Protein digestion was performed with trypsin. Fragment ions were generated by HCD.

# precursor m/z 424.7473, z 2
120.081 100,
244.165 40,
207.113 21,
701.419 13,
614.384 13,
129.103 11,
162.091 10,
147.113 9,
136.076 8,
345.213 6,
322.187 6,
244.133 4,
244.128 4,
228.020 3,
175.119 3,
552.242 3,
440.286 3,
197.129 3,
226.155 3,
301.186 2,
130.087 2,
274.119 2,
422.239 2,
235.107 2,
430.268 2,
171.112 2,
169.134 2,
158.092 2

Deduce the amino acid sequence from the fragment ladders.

At charge 2+, a precursor m/z of 424.7473 gives a neutral mass of 847.480 Da.

y fragments, read from the C-terminus, starting with one water and one proton (19.018):
y1 147.113: +128.095 = K
y2 244.165: +97.052 = P
y3 345.213: +101.048 = T
y ion 614.384: +269.171 = a gap, perhaps L/I + R
y ion 701.419: +87.035 = S
What remains between the final y ion and the whole peptide (MH+)? 147.07 = F

The steps fix FS[gap 269.171]TPK, where a mass stands for residues that they leave open.

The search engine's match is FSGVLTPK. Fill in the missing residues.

269.171 = GVL (calculated 269.174)
Its calculated mass is 847.480 Da, and the precursor gives 847.480.

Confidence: near certain
Ion assignments:
120.081,imm. F
244.165,y2
207.113,a2
701.419,y7
614.384,y6
129.103,y1-H2O
147.113,y1
345.213,y3
244.128,SGV internal
440.286,y4-H2O
226.155,y2-H2O
130.087,y1-NH3
274.119,b3-H2O
235.107,b2